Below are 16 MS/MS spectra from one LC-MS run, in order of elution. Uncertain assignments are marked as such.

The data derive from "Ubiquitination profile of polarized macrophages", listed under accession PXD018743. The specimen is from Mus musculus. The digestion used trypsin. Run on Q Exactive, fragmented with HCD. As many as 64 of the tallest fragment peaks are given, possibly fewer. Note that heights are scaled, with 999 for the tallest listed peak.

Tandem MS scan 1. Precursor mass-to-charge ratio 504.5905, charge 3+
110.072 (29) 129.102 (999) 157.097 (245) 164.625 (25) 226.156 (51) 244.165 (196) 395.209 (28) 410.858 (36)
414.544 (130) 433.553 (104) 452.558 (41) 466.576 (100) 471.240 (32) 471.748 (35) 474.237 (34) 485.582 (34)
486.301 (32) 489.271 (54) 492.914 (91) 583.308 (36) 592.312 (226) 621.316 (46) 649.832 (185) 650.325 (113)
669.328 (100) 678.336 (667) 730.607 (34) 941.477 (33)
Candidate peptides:
  GVGDK(gg)GSSSHNKPK (fairly high)
Calculated mass: 1510.7488 Da; Stretches of unproven order: G6-H10, N11-K12, P13-K14
Peak identities: 129.102 is a2, 678.336 is y12²⁺, 157.097 is b2, 592.312 is y10²⁺, 244.165 is y2, 649.832 is y11²⁺, 433.553 is y11³⁺, 669.328 is y12-H2O²⁺, 226.156 is y2-H2O, 452.558 is y12³⁺, 583.308 is y10-H2O²⁺, 485.582 is y13³⁺, 941.477 is y9, 486.301 is y4, 471.240 is y9²⁺, 110.072 is imm(H)

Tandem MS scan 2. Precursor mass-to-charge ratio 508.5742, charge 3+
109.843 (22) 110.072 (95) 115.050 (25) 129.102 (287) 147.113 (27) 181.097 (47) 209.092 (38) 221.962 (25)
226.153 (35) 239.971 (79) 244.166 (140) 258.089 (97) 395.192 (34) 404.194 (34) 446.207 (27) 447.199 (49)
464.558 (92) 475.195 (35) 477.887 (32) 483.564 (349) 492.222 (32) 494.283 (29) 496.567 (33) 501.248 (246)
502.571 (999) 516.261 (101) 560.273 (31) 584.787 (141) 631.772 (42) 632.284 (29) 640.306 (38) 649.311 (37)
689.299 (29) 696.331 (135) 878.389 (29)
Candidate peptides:
  EPEHK(gg)C(cam)KPC(cam)PK (fairly high)
  EPEHKC(cam)K(gg)PC(cam)PK (very low)
Calculated mass: 1522.7021 Da; Stretches of unproven order: E1-P2, C6-K7
Peak identities (best match): 502.571 is precursor-H2O³⁺, 129.102 is y1-H2O, 501.248 is y4, 584.787 is y8²⁺, 244.166 is y2, 516.261 is y7²⁺, 258.089 is internal PC(cam), 110.072 is imm(H), 631.772 is b9-H2O²⁺, 209.092 is b2-H2O, 640.306 is y9-H2O²⁺, 649.311 is y9²⁺, 475.195 is b4-H2O, 226.153 is y2-H2O, 395.192 is y6²⁺, 404.194 is y3, 689.299 is b10²⁺, 147.113 is y1

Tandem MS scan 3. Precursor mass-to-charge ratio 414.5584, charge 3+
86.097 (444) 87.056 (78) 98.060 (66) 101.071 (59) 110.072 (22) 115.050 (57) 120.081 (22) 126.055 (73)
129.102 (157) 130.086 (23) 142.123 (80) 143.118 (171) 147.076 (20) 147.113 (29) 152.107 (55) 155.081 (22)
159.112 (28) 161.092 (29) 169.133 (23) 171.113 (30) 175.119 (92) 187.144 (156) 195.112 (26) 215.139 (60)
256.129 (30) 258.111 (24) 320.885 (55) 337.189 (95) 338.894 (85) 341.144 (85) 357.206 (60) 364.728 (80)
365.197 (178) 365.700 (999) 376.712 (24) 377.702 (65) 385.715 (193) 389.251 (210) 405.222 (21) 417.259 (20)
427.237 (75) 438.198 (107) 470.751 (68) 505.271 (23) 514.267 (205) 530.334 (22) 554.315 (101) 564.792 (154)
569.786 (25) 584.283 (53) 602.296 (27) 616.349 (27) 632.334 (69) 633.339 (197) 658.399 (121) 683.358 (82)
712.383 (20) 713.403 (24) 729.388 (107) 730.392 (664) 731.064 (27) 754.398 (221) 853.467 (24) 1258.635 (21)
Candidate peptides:
  LTSSVAEHK(gg)R (high)
Calculated mass: 1240.6524 Da; Stretches of unproven order: none
Peak identities: 86.097 is imm(L/I), 754.398 is y5, 514.267 is y8²⁺, 187.144 is a2, 564.792 is y9²⁺, 554.315 is y3, 175.119 is y1, 683.358 is y4, 427.237 is y6²⁺, 470.751 is y7²⁺, 377.702 is y5²⁺, 215.139 is b2, 853.467 is y6, 110.072 is imm(H), 417.259 is y2

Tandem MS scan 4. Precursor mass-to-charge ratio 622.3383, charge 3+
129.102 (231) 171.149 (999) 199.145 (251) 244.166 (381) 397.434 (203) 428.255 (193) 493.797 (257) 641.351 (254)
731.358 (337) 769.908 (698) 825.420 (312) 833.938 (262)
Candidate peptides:
  VVQEQGTHPK(gg)FQKPK (low)
  VVQEQGTHPKFQK(gg)PK (very low)
Peak identities (best match): 171.149 is a2, 769.908 is y12²⁺, 244.166 is y2, 825.420 is y13-NH3²⁺, 833.938 is y13²⁺, 493.797 is y7²⁺, 641.351 is y10²⁺, 199.145 is b2, 129.102 is y1-H2O

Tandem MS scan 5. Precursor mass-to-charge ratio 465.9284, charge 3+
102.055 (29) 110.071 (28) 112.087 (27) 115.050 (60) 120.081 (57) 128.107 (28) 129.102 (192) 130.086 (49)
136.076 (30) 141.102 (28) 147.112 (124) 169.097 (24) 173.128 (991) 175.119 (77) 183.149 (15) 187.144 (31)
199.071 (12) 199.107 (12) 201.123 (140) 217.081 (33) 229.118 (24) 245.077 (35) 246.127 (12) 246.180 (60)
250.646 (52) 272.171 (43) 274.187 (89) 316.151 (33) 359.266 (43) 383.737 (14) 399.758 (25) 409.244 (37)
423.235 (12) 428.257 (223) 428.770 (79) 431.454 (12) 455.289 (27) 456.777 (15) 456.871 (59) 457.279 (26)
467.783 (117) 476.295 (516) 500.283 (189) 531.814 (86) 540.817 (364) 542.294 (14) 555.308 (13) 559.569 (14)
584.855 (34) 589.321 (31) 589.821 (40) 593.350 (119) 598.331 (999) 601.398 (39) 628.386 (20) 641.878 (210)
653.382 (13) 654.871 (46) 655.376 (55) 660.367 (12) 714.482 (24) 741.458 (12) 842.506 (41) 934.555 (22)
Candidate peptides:
  SLDEPALK(gg)RPR (high)
Calculated mass: 1394.7630 Da; Stretches of unproven order: P5-R9
Peak identities: 598.331 is y9²⁺, 173.128 is a2, 476.295 is y7²⁺, 540.817 is y8²⁺, 201.123 is b2, 467.783 is y7-NH3²⁺, 531.814 is y8-H2O²⁺, 175.119 is y1, 655.376 is y10²⁺ 13C, 654.871 is y10²⁺, 272.171 is y2, 589.821 is y9-NH3²⁺, 245.077 is internal DE, 217.081 is internal DE-CO, 316.151 is b3, 589.321 is y9-H2O²⁺, 102.055 is imm(E), 141.102 is internal PA-CO, 112.087 is imm(R-NH3), 229.118 is internal LD, 169.097 is internal PA, 934.555 is y7-NH3, 383.737 is y5-NH3²⁺, 653.382 is y4-NH3

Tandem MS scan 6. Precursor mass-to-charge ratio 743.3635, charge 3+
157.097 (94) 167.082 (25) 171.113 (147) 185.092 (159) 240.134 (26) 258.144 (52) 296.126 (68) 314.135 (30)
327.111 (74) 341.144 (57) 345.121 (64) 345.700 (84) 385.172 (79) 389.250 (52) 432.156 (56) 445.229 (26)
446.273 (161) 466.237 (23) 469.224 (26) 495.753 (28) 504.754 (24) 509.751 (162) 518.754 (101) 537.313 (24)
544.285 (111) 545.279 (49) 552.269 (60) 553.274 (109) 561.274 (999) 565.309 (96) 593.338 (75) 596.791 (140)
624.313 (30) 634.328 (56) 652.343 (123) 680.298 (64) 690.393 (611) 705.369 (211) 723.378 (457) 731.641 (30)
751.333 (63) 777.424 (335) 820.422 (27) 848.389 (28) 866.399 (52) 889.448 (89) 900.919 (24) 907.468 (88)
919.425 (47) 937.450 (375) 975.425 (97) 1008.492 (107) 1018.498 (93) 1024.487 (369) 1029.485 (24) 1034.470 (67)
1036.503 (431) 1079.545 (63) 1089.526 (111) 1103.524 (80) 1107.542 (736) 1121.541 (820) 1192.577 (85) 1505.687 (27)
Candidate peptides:
  VASVAHSAPSEAPSC(cam)SPFGK(gg)K (high)
Calculated mass: 2227.0692 Da; Stretches of unproven order: V1-A2, V4-A5, P9-S10, K20-K21
Peak identities: 561.274 is y9²⁺, 1121.541 is y9, 1107.542 is b12, 690.393 is y5, 723.378 is b8, 1036.503 is b11, 937.450 is y7, 1024.487 is y8, 777.424 is y6, 705.369 is b8-H2O, 509.751 is b11-H2O²⁺, 446.273 is y3, 185.092 is internal PS, 171.113 is b2, 596.791 is y10²⁺, 652.343 is b7, 1089.526 is b12-H2O, 544.285 is internal PFGK(gg), 518.754 is b11²⁺, 565.309 is b6, 157.097 is internal PS-CO, 1018.498 is b11-H2O, 889.448 is b10-H2O, 907.468 is b10, 1192.577 is y10, 345.700 is y5²⁺, 1103.524 is y9-H2O, 385.172 is internal APSE, 593.338 is y4, 327.111 is internal PSC(cam)-H2O, 296.126 is internal PSE-H2O, 345.121 is internal PSC(cam), 1079.545 is a12, 552.269 is y9-H2O²⁺, 432.156 is internal PSC(cam)S, 634.328 is b7-H2O, 389.250 is y2, 258.144 is b3, 314.135 is internal PSE, 445.229 is b10-H2O²⁺, 240.134 is b3-H2O, 167.082 is internal PS-H2O, 900.919 is y16²⁺, 1029.485 is y19²⁺, 537.313 is a6

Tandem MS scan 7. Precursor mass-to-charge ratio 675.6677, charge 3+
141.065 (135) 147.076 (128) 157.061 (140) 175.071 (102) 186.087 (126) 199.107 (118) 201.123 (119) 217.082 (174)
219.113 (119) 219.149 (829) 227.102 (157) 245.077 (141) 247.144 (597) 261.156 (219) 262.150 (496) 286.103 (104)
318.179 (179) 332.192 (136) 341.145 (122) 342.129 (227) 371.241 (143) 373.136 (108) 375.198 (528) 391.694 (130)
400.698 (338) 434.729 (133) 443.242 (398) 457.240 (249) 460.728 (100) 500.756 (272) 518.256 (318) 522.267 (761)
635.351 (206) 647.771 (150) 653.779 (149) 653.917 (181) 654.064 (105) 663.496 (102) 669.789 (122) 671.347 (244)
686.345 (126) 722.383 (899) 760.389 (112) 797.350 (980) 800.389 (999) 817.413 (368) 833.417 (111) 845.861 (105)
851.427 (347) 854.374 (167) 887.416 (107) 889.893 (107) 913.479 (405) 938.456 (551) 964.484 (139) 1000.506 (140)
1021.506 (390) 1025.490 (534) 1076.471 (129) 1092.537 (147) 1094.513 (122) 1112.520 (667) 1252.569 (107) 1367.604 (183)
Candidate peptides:
  KK(gg)GQDELSSSESLFNNK (medium)
  K(gg)KGQDELSSSESLFNNK (very low)
Peak identities (best match): 800.389 is b6, 722.383 is y6, 522.267 is y4, 1112.520 is y10, 938.456 is y8, 1025.490 is y9, 375.198 is y3, 913.479 is b7, 851.427 is y7, 400.698 is b6²⁺, 500.756 is b8²⁺, 457.240 is b7²⁺, 671.347 is b5, 261.156 is y2, 635.351 is y5, 318.179 is y5²⁺, 217.082 is internal SE, 371.241 is b2, 245.077 is internal DE, 1000.506 is b8, 157.061 is internal SS-H2O, 391.694 is b6-H2O²⁺, 147.076 is internal SS-CO, 186.087 is internal GQ, 1094.513 is y10-H2O, 201.123 is internal LS, 833.417 is y7-H2O, 373.136 is internal QDE, 175.071 is internal SS, 460.728 is y8-H2O²⁺

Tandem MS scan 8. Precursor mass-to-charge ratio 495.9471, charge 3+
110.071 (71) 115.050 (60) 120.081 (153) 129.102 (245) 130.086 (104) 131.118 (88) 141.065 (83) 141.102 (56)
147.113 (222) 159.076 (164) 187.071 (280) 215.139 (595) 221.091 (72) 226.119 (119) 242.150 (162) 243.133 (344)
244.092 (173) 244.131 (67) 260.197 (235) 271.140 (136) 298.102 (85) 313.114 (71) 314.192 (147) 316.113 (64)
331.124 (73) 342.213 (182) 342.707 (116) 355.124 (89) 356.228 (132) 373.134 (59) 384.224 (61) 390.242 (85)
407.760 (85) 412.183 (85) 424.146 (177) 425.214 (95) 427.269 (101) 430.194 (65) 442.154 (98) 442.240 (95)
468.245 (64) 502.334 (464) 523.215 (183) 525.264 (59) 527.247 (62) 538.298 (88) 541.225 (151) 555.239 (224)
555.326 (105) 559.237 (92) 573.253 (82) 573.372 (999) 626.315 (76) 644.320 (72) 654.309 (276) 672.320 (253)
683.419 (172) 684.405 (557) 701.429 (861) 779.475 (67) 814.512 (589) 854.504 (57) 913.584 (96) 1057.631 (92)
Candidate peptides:
  IEGEGSVLQAK(gg)LK (high)
Calculated mass: 1484.8199 Da; Stretches of unproven order: I1-E2, G3-E4, G5-S6
Peak identities: 573.372 is y4, 701.429 is y5, 215.139 is a2, 814.512 is y6, 684.405 is y5-NH3, 502.334 is y3, 243.133 is b2, 187.071 is internal EG, 654.309 is b7-H2O, 672.320 is b7, 129.102 is y1-H2O, 260.197 is y2, 555.239 is b6-H2O, 147.113 is y1, 244.092 is internal GEG, 159.076 is internal EG-CO, 242.150 is internal LQ, 356.228 is internal K(gg)L, 226.119 is internal GSV-H2O, 342.707 is y5-NH3²⁺, 555.326 is internal LQAK(gg), 130.086 is y1-NH3, 427.269 is internal AK(gg)L, 913.584 is y7, 442.240 is internal QAK(gg), 1057.631 is y9, 407.760 is y6²⁺, 298.102 is internal EGE-H2O, 573.253 is b6, 331.124 is internal GEGS, 644.320 is a7, 244.131 is internal GSV, 316.113 is internal EGE, 373.134 is internal EGEG

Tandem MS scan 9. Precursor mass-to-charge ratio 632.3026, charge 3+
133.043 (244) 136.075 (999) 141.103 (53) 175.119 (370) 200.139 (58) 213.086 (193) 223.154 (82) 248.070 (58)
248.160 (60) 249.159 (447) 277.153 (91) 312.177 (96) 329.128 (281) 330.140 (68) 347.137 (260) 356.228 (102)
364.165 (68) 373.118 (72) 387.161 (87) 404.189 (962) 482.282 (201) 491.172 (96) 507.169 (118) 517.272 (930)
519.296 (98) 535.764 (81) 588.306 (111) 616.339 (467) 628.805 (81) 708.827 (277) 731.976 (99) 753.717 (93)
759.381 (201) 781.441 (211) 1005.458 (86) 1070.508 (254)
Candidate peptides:
  YIK(gg)LEEDGGC(cam)VIGGDR (fairly high)
Calculated mass: 1893.8891 Da; Stretches of unproven order: Y1-I2, L4-E6, D7-C10, G13-D15
Peak identities: 136.075 is imm(Y), 404.189 is y4, 517.272 is y5, 616.339 is y6, 249.159 is a2, 175.119 is y1, 133.043 is imm(C(cam)), 356.228 is internal IK(gg), 519.296 is b3, 277.153 is b2, 387.161 is y4-NH3, 1005.458 is y10, 330.140 is y3-NH3

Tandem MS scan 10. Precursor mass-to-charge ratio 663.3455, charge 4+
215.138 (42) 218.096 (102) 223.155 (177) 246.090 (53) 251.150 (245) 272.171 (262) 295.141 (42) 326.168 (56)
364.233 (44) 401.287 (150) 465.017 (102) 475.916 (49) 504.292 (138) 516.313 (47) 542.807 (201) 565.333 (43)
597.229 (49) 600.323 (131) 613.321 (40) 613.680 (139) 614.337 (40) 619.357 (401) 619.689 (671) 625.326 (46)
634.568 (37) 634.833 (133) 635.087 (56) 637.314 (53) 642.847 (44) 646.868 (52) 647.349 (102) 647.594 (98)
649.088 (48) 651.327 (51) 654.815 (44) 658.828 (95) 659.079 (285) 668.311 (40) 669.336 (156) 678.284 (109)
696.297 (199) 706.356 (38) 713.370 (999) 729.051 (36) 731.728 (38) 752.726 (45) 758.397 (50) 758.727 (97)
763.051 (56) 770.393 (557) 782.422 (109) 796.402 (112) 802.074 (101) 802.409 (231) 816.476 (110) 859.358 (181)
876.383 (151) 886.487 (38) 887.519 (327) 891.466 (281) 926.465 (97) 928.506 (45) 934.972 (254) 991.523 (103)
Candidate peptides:
  HLIASM(ox)LSK(gg)NPEDRPSLDDIIR (high)
Calculated mass: 2649.3544 Da; Stretches of unproven order: H1-L2, A4-M6, P11-E12, P15-D18, I20-R22
Peak identities: 713.370 is y12²⁺, 770.393 is y13²⁺, 891.466 is y14²⁺, 934.972 is y15²⁺, 251.150 is b2, 542.807 is y9²⁺, 223.155 is a2, 669.336 is b6, 401.287 is y3, 504.292 is b5-H2O, 600.323 is y10²⁺, 782.422 is b7, 991.523 is y16²⁺, 647.349 is precursor-CH4SO⁴⁺, 647.594 is precursor-CH4SO⁴⁺ 13C, 926.465 is y15-NH3²⁺, 763.051 is y19³⁺, 326.168 is b6-H2O²⁺, 651.327 is b6-H2O, 475.916 is y12³⁺, 516.313 is y4, 928.506 is y8, 364.233 is b3, 613.321 is b10²⁺

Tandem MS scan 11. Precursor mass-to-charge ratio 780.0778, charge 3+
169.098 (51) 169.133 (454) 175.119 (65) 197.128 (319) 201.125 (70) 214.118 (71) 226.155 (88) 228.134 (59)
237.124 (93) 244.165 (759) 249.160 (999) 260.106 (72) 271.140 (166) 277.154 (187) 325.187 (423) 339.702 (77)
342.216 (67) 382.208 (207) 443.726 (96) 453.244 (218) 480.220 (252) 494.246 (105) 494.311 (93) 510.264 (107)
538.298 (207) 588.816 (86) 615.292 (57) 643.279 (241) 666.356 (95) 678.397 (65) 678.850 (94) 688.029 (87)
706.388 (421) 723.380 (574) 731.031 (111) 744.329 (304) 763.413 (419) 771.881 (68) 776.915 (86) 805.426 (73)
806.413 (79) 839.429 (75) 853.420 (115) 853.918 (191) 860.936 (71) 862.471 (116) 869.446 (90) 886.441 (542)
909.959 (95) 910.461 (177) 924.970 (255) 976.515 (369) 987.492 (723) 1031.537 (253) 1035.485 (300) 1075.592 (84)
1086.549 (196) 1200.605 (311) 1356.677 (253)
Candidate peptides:
  YIPVQQGPVGVNVTYGGDHIPK (high)
Calculated mass: 2337.2117 Da; Stretches of unproven order: Y1-I2, P3-Q5, P8-V9, G10-V11, G17-D18, H19-I20, P21-K22
Peak identities: 249.160 is a2, 244.165 is y2, 987.492 is y9, 723.380 is y7, 886.441 is y8, 169.133 is internal PV-CO, 325.187 is internal PVQ, 197.128 is internal PV, 1200.605 is y11, 924.970 is y18-NH3²⁺, 1031.537 is y20²⁺, 1356.677 is y13, 453.244 is internal PVQQ, 382.208 is internal QGPV, 1086.549 is y10, 277.154 is b2, 271.140 is internal GVN, 510.264 is internal PVQQG, 494.246 is y9²⁺, 443.726 is y8²⁺, 666.356 is y6, 678.850 is y13²⁺, 494.311 is y4, 869.446 is y17²⁺, 226.155 is y2-H2O, 688.029 is y20³⁺, 776.915 is y15²⁺, 805.426 is y16²⁺, 214.118 is internal VN, 860.936 is y17-NH3²⁺, 201.125 is internal VT, 228.134 is internal VQ

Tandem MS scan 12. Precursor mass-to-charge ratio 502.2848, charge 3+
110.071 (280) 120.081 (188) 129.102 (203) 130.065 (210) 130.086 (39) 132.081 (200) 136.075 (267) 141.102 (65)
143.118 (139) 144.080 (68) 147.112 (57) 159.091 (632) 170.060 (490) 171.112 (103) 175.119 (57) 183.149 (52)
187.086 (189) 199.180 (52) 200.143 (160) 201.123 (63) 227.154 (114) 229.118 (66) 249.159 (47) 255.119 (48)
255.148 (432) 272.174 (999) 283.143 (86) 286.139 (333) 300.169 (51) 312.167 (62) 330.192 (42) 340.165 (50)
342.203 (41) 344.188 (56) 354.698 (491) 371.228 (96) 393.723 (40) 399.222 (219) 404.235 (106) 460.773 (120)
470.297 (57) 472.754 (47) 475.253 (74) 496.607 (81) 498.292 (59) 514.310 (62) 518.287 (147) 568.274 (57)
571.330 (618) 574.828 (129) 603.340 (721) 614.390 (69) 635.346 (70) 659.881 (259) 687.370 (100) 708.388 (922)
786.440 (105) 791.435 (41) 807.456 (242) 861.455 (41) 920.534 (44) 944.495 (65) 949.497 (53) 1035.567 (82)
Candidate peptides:
  WIGLDLVHGK(gg)PR (high)
Calculated mass: 1503.8310 Da; Stretches of unproven order: none
Peak identities: 272.174 is y2, 708.388 is y5, 603.340 is y10²⁺, 159.091 is imm(W), 571.330 is y4, 354.698 is y5²⁺, 255.148 is y2-NH3, 286.139 is internal GLD, 110.071 is imm(H), 659.881 is y11²⁺, 807.456 is y6, 399.222 is internal IGLD, 518.287 is y8²⁺, 143.118 is internal IG-CO, 574.828 is y9²⁺, 460.773 is y7²⁺, 404.235 is y6²⁺, 171.112 is internal IG, 1035.567 is y8, 496.607 is precursor-NH3³⁺, 229.118 is internal LD, 201.123 is internal LD-CO, 514.310 is y3, 175.119 is y1, 300.169 is b2, 920.534 is y7, 342.203 is internal LDL
Likely also present: HRVFFVYIGGESPLKEK, charge 4, m/z 502.28; its peaks: 147.112 is y1, 614.390 is y5, 687.370 is b5, 786.440 is b6, 949.497 is b7

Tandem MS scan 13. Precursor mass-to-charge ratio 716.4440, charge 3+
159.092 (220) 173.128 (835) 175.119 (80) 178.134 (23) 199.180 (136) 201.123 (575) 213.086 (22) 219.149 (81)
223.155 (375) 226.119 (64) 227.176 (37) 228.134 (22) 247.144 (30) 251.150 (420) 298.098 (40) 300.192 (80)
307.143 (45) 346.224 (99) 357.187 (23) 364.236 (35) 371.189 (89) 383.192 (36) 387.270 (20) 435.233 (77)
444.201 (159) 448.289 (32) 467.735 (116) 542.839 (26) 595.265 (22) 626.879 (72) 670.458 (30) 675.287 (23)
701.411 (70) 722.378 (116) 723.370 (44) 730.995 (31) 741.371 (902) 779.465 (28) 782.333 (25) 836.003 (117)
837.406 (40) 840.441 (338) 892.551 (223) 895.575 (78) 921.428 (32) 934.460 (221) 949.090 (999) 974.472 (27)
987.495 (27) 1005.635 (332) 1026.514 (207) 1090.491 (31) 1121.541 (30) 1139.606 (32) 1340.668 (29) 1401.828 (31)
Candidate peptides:
  HLLLLRPPGSPAPQLLVAVR (high)
Calculated mass: 2146.3103 Da; Stretches of unproven order: P7-S10, P11-A12, P13-Q14, L15-V19
Peak identities: 949.090 is y18²⁺, 251.150 is b2, 223.155 is a2, 1005.635 is y19²⁺, 892.551 is y17²⁺, 836.003 is y16²⁺, 346.224 is b3-H2O, 175.119 is y1, 895.575 is y8, 626.879 is b12²⁺, 701.411 is y14²⁺, 364.236 is b3, 448.289 is y8²⁺, 1401.828 is y14, 670.458 is y6, 779.465 is y15²⁺, 542.839 is b10²⁺

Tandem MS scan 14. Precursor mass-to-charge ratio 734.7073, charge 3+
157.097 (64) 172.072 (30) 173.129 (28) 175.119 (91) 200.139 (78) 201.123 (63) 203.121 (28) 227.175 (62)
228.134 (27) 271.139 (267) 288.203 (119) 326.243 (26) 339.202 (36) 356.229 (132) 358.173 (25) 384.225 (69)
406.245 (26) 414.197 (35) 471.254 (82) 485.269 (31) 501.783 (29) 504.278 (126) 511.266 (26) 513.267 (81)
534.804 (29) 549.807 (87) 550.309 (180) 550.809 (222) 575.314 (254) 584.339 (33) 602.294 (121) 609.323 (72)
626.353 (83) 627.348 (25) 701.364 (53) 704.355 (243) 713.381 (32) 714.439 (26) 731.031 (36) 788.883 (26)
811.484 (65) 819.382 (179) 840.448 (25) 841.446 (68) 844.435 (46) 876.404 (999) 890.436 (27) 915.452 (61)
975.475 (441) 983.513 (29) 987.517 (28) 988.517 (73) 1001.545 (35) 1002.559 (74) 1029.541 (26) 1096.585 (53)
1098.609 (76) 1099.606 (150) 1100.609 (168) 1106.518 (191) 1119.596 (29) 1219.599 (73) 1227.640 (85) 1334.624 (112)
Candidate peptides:
  VGNIEIK(gg)DLMVGDEASELR (high)
Calculated mass: 2201.0998 Da; Stretches of unproven order: V1-G2, S16-E17
Peak identities: 876.404 is y8, 975.475 is y9, 271.139 is b3, 575.314 is y5, 704.355 is y6, 1106.518 is y10, 819.382 is y7, 356.229 is a4, 504.278 is y4, 602.294 is internal K(gg)DLM, 288.203 is y2, 1334.624 is y12, 175.119 is y1, 1227.640 is b10, 626.353 is b6, 471.254 is internal IK(gg)D, 513.267 is b5, 200.139 is internal NI-CO, 1219.599 is y11, 609.323 is b6-NH3, 384.225 is b4, 157.097 is b2, 414.197 is internal GNIE, 584.339 is internal IK(gg)DL, 485.269 is a5, 172.072 is internal GN, 983.513 is b8, 228.134 is internal NI, 788.883 is y13²⁺, 358.173 is internal K(gg)D

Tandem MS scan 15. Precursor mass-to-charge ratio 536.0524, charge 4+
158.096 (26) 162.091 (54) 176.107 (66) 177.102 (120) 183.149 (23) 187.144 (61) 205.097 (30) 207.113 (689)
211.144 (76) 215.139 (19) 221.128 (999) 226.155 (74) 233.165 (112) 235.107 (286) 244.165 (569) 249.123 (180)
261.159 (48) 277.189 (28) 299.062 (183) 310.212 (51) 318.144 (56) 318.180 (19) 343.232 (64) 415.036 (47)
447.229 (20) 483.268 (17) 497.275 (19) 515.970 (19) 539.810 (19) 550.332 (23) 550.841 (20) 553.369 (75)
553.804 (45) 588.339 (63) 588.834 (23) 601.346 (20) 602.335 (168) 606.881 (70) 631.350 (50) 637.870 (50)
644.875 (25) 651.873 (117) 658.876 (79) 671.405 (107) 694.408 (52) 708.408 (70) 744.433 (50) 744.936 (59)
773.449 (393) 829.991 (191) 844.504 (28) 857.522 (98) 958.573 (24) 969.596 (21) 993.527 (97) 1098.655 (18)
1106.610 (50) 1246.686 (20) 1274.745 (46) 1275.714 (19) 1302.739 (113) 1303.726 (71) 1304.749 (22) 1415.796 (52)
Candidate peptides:
  TFSFLGFEIVRPGHPLVPK (high)
Calculated mass: 2140.1833 Da; Stretches of unproven order: T1-F2, S3-F4, I9-R11, P12-H14, P15-L16, P18-K19
Peak identities: 221.128 is a2, 207.113 is internal FS-CO, 244.165 is y2, 773.449 is y14²⁺, 235.107 is internal FS, 829.991 is y15²⁺, 249.123 is b2, 177.102 is internal GF-CO, 233.165 is internal FL-CO, 671.405 is y12²⁺, 211.144 is internal PL, 553.369 is y5, 226.155 is y2-H2O, 606.881 is y11²⁺, 343.232 is y3, 744.936 is y13²⁺, 318.144 is b3-H2O, 310.212 is internal PLV, 261.159 is internal FL, 205.097 is internal GF, 277.189 is y5²⁺, 844.504 is y8, 183.149 is internal PL-CO, 601.346 is internal PGHPLV, 318.180 is internal FLG, 515.970 is y14³⁺

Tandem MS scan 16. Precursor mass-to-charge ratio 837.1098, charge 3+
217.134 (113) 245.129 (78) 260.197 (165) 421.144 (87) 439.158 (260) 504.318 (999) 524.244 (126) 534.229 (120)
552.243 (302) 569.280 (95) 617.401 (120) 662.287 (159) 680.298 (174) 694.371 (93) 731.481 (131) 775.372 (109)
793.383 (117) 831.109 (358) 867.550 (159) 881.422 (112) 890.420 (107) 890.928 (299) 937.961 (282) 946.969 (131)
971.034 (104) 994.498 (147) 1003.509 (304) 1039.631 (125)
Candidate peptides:
  EGDHLQISKEWFTAHIIPFLK (high)
Calculated mass: 2508.3165 Da; Stretches of unproven order: E1-H4, S8-E10, W11-F12, T13-A14, P18-F19, L20-K21
Peak identities: 504.318 is y4, 831.109 is precursor-H2O³⁺, 1003.509 is b17²⁺, 552.243 is b5, 937.961 is b16-H2O²⁺, 439.158 is b4, 680.298 is b6, 260.197 is y2, 867.550 is y7, 662.287 is b6-H2O, 994.498 is b17-H2O²⁺, 946.969 is b16²⁺, 524.244 is a5, 1039.631 is y9, 534.229 is b5-H2O, 617.401 is y5, 793.383 is b7, 217.134 is internal PF-CO, 881.422 is b15-H2O²⁺, 775.372 is b7-H2O, 890.420 is b15²⁺, 971.034 is y16-NH3²⁺, 569.280 is b10²⁺, 421.144 is b4-H2O, 245.129 is internal PF